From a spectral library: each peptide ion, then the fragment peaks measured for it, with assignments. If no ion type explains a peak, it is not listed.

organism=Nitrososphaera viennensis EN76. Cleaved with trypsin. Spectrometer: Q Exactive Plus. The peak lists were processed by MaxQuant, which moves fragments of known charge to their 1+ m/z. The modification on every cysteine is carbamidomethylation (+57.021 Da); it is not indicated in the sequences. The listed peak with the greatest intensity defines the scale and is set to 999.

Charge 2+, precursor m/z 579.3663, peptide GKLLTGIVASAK
    84.081, 304 [immonium K-NH3]
    86.097, 344 [immonium L/I]
    129.102, 999 [y1-H2O]
    147.113, 82 [y1]
    169.097, 51 [b2-NH3]
    186.123, 633 [b2]
    218.150, 48 [y2]
    281.197, 277 [b3-H2O]
    299.208, 229 [b3]
    305.182, 49 [y3]
    376.218, 84 [y4]
    475.286, 88 [y5]
    645.392, 158 [y7]
    746.441, 494 [y8]
    859.520, 362 [y9]
    972.605, 245 [y10]
Assignment confidence: firm

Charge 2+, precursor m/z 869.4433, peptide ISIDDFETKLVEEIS
    120.081, 87 [immonium F]
    173.128, 550 [a2]
    183.113, 98 [b2-H2O]
    201.123, 999 [b2]
    215.139, 263 [int. EI-CO]
    219.134, 614 [y2]
    229.118, 280 [int. ID]
    230.151, 62 [int. TK]
    241.082, 174 [int. EE-H2O]
    243.134, 61 [int. EI]
    259.092, 509 [int. EE]
    296.197, 355 [b3-H2O]
    316.150, 94 [int. SID]
    330.168, 51 [y3-H2O]
    344.143, 174 [int. IDD]
    354.166, 79 [int. EEI-H2O]
    358.160, 167 [int. VEE]
    372.178, 156 [int. EEI]
    429.234, 177 [b4]
    431.177, 201 [int. SIDD]
    470.299, 80 [int. KLVE]
    471.245, 171 [int. LVEE]
    507.172, 74 [int. DDFE]
    526.250, 69 [b5-H2O]
    544.262, 146 [b5]
    673.324, 62 [b6-H2O]
    817.473, 37 [y7]
    903.414, 79 [b8-H2O]
    1049.522, 397 [b9]
    1144.592, 61 [b10-H2O]
    1162.595, 484 [b10]
    1261.667, 369 [b11]
    1291.641, 46 [y11-H2O]
    1390.711, 277 [b12]
    1406.671, 80 [y12-H2O]
    1501.736, 38 [b13-H2O]
    1519.752, 499 [b13]
Assignment confidence: firm

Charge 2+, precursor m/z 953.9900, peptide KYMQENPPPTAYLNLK
    136.076, 47 [immonium Y]
    147.114, 41 [y1]
    228.135, 26 [int. LN]
    258.108, 16 [int. QE]
    260.105, 35 [int. MQ]
    260.196, 99 [y2]
    357.213, 33 [y3-NH3]
    374.239, 109 [y3]
    405.200, 22 [b3-H2O]
    423.204, 34 [b3]
    487.325, 31 [y4]
    503.195, 17 [int. MQEN]
    552.215, 15 [int. YMQE]
    650.389, 60 [y5]
    680.304, 45 [b5]
    776.344, 17 [b6-H2O]
    777.325, 87 [b6-NH3]
    794.348, 221 [b6]
    1016.583, 276 [y9]
    1113.633, 999 [y10]
    1356.705, 33 [y12]
    1906.972, 323 [p]
Assignment confidence: firm

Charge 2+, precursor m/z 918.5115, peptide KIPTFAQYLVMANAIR
    171.113, 72 [int. PT-CO]
    175.119, 195 [y1]
    181.096, 49 [int. PT-H2O]
    199.108, 83 [int. PT]
    242.187, 56 [b2]
    328.167, 123 [int. PTF-H2O]
    346.175, 196 [int. PTF]
    417.213, 180 [int. PTFA]
    473.283, 43 [y4]
    517.283, 33 [y9-NH3^2]
    544.320, 80 [y5]
    545.272, 68 [int. PTFAQ]
    675.362, 250 [y6]
    708.332, 57 [int. PTFAQY]
    774.431, 304 [y7]
    887.512, 306 [y8]
    1050.580, 386 [y9]
    1178.632, 276 [y10]
    1249.673, 340 [y11]
    1594.847, 999 [y14]
Assignment confidence: firm